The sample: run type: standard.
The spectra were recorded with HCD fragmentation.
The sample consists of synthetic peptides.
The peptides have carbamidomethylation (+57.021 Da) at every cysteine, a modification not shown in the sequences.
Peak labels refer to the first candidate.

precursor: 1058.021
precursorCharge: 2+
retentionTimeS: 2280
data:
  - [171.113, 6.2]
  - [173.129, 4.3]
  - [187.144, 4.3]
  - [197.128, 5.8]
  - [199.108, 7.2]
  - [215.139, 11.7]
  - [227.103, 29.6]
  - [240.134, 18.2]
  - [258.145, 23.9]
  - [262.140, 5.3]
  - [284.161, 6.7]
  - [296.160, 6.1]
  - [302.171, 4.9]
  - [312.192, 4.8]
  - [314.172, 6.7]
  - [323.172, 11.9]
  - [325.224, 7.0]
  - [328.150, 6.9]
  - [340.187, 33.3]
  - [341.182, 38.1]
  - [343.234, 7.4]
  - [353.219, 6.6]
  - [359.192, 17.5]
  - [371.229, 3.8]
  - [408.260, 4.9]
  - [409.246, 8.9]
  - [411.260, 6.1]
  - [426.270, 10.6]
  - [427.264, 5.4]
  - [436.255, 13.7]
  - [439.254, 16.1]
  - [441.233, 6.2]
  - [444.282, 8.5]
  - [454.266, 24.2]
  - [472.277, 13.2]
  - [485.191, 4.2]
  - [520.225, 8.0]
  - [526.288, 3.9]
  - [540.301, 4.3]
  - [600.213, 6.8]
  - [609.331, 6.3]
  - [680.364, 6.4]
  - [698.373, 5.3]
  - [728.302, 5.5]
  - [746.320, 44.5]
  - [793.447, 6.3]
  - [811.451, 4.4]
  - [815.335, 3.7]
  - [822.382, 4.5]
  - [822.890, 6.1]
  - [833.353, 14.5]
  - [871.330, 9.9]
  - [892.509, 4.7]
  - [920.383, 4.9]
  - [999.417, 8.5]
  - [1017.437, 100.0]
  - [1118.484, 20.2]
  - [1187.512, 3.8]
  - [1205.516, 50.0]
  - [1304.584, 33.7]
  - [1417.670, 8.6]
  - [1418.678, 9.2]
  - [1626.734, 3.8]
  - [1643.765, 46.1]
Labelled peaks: 171.113: b2; 187.144: int(LT-CO); 197.128: int(LT-H2O); 199.108: int(TP); 215.139: int(LT); 227.103: int(PE); 240.134: b3-H2O; 258.145: b3; 262.140: y2; 284.161: int(SLT-H2O); 302.171: int(SLT); 312.192: int(LTP); 328.150: int(TPE); 340.187: int(PEI); 343.234: a4; 353.219: b4-H2O; 359.192: int(GSLT); 371.229: b4; 439.254: int(PEIV); 441.233: int(LTPE); 444.282: a5; 454.266: b5-H2O; 472.277: b5; 485.191: int(PEEE); 520.225: y4; 526.288: int(PEIVS); 600.213: int(PEEED); 680.364: b7-H2O; 698.373: b7; 746.320: y6; 793.447: b8-H2O; 811.451: b8; 815.335: y7-H2O; 822.382: y15^2; 822.890: y15^2 isotope; 833.353: y7; 892.509: b9-H2O; 920.383: y8; 1017.437: y9; 1118.484: y10; 1187.512: y11-H2O; 1205.516: y11; 1304.584: y12; 1417.670: y13; 1418.678: y13 isotope; 1626.734: y15-NH3; 1643.765: y15
ID: LGSLTPEIVSTPSSPEEEDK
Assignment confidence: almost certain, 99%
Modified residues: none
Monoisotopic mass: 2114.0267 Da
Explained intensity: 81%
Bond coverage: 14 of 19
Residues the ladder does not order: L1-G2, P6-E7, P15-E16, D19-K20